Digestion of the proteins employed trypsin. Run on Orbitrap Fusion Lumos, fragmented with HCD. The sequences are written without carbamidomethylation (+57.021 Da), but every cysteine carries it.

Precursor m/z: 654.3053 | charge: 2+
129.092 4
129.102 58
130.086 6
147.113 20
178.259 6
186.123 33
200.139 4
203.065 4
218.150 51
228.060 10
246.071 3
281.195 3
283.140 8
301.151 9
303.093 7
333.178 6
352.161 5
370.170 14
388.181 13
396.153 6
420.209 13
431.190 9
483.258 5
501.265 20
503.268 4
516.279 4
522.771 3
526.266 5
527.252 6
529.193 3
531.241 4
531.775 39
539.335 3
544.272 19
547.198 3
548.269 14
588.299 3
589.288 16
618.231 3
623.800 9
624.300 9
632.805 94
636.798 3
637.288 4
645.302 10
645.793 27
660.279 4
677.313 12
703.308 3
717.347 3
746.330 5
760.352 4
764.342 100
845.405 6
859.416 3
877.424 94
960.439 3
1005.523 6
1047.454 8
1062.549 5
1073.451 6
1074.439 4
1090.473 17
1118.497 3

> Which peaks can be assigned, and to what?
y1-H2O (129.102) | y1-NH3 (130.086) | y1 (147.113) | int(GK) (186.123) | y2-H2O (200.139) | int(SD) (203.065) | y2 (218.150) | b2-H2O (228.060) | b2 (246.071) | int(DGK) (301.151) | b3 (303.093) | y3 (333.178) | y4 (420.209) | b4 (431.190) | y9²⁺ (503.268) | a5 (516.279) | y10-H2O²⁺ (522.771) | b5-H2O (526.266) | b5-NH3 (527.252) | y5-NH3 (531.241) | y10²⁺ (531.775) | b5 (544.272) | y5 (548.269) | y11²⁺ (589.288) | precursor-H2O²⁺ (645.302) | precursor-NH3²⁺ (645.793) | y6-NH3 (660.279) | y6 (677.313) | y7-H2O (746.330) | b7 (760.352) | y7 (764.342) | y8-H2O (859.416) | y8 (877.424) | y9 (1005.523) | y10 (1062.549) | b10-NH3 (1073.451) | b10 (1090.473)

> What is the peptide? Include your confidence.
[+43.0058]-SDGKISEQSDAK (90%)

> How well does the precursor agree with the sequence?
Theory gives m/z 654.3073; the error is then -3.1 ppm.

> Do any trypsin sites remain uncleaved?
Missed after K4; count 1.

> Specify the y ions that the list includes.
y1, y2, y3, y4, y5, y6, y7, y8, y9, y10 and y11.